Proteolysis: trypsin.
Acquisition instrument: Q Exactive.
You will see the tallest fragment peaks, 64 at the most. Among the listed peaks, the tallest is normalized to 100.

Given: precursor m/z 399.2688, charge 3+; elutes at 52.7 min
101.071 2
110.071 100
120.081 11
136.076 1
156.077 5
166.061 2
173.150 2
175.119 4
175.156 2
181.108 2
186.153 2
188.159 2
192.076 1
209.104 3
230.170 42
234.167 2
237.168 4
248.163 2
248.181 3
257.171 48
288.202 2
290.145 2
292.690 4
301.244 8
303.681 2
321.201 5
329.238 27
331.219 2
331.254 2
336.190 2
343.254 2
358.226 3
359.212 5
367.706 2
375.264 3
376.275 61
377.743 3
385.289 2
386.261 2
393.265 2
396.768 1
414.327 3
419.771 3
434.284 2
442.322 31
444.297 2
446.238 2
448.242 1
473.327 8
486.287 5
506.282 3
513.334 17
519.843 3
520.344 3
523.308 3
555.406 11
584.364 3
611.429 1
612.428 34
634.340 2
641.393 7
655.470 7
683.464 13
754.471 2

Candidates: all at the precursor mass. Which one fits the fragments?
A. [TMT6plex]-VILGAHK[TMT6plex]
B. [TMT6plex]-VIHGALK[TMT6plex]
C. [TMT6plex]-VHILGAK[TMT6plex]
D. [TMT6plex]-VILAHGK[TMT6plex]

Answer: A, [TMT6plex]-VILGAHK[TMT6plex]. How many b and y ions does each candidate match? 14 for A, 6 for B, 3 for C and 9 for D.

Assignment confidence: 99%
Peak identities: y1 at 376.275; y2 at 513.334; y2 2+ at 257.171; y3 2+ at 292.690; y4 at 641.393; y4 2+ at 321.201; y5 at 754.471; y5 2+ at 377.743; y6 2+ at 434.284; b1 at 329.238; b2 at 442.322; b3 at 555.406; b4 at 612.428; b5 at 683.464; a1 at 301.244; a2 at 414.327; a5 at 655.470; parent-H2O 3+ at 393.265; internal-AH-CO at 181.108; internal-AH at 209.104; imm. H at 110.071; intact tag at 230.170